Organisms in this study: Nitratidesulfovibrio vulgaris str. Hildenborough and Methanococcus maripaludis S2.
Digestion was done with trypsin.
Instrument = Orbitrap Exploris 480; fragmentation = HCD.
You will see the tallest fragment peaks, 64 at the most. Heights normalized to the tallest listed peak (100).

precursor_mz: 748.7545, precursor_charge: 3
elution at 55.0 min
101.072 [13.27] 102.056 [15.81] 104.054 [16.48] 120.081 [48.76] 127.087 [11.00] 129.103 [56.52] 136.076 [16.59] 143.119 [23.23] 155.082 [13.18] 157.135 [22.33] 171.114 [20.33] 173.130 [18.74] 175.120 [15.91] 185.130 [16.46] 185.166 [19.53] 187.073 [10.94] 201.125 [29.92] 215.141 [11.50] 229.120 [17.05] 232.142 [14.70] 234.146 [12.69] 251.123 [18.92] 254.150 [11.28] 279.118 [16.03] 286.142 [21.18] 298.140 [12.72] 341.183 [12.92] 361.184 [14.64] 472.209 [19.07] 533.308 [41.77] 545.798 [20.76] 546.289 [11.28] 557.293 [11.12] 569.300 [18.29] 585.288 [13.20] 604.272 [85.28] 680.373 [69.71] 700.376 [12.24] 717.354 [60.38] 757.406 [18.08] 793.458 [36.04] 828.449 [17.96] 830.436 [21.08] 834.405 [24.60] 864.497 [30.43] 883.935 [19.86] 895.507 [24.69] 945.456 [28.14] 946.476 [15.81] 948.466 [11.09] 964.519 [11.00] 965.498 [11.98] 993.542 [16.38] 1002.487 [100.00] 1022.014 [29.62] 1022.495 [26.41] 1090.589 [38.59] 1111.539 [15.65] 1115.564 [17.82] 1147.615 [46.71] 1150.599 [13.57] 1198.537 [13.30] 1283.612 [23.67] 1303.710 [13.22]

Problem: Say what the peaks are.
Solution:
| m/z | ion |
|---|---|
| 175.120 | y1 +R |
| 232.142 | y2 +G |
| 533.308 | y5 +STL |
| 680.373 | y6 +F |
| 793.458 | y7 +L |
| 864.497 | y8 +A |
| 993.542 | y9 +E |
| 1090.589 | y10 +P |
| 545.798 | y10(2+) |
| 1147.615 | y11 +G |
| 1303.710 | y13 +GV |
| 171.114 | b2 +AV |
| 700.376 | b7 |
| 757.406 | b8 +G |
| 828.449 | b9 +A |
| 254.150 | b3-H2O |
| 569.300 | b6-H2O |
| 143.119 | a2 |
| 298.140 | internal-PEA |
| 102.056 | imm E |
| 120.081 | imm F |

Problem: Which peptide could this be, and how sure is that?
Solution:
  AVTDTVLGALGVGPEALFSTLGR - 99%